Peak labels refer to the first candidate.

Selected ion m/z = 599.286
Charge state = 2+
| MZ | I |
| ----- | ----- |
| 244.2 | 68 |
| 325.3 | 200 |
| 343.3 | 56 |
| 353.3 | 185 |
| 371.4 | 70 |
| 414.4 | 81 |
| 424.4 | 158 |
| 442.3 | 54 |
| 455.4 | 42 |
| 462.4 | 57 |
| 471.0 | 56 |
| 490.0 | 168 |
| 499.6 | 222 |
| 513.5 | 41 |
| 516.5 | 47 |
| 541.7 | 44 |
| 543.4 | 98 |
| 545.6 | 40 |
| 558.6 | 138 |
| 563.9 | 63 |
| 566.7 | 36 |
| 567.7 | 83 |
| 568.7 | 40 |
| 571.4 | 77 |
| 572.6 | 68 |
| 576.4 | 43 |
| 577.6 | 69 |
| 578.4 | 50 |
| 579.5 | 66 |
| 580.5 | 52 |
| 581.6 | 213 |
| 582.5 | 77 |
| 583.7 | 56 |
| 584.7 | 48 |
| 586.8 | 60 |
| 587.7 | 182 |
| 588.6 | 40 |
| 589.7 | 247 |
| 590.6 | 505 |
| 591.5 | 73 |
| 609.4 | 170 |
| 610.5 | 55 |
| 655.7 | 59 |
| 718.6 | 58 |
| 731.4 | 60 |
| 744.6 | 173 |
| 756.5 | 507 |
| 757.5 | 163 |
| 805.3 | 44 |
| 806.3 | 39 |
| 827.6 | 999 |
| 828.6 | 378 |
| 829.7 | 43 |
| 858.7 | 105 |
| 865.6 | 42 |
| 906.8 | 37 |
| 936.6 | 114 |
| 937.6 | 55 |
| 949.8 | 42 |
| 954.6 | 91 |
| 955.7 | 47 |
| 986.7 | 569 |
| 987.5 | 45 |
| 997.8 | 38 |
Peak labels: 827.6 = y7, 756.5 = y6, 590.6 = precursor-H2O++, 828.6 = y7 13C, 499.6 = y9++, 353.3 = b4-H2O, 609.4 = y5, 757.5 = y6 13C, 424.4 = b5-H2O, 936.6 = b9-H2O, 954.6 = b9, 414.4 = y7++ or a5, 571.4 = b6-H2O, 371.4 = b4, 244.2 = y2, 462.4 = y4, 343.3 = a4, 471.0 = y8++, 937.6 = b9-H2O 13C, 610.5 = y5 13C, 442.3 = b5, 955.7 = b9 13C, 865.6 = b8-H2O, 997.8 = y9
First choice: EAGIAFM[+15.9949]M[+15.9949]APK [near certain, 99%]
Calculated mass: 1196.5570 Da
Share of listed intensity explained: 54%
Backbone bonds with an ion: 7 of 10
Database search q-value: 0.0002
Neutral mass: 1196.557 Da
Residues the ladder does not order: E1-A2, M8-A9, P10-K11

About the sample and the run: Sample source (organism): Selaginella moellendorffii. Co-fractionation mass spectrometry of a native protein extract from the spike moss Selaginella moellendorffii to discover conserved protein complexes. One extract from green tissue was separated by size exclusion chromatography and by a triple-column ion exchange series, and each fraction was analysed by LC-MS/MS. The sample: run type: fraction series; material: green tissue; extract: native protein extract, size exclusion chromatography; fraction: SEC fraction 23. Protease: trypsin. Spectrometer: Orbitrap Fusion Lumos. Fragment tolerance: 0.5 m/z.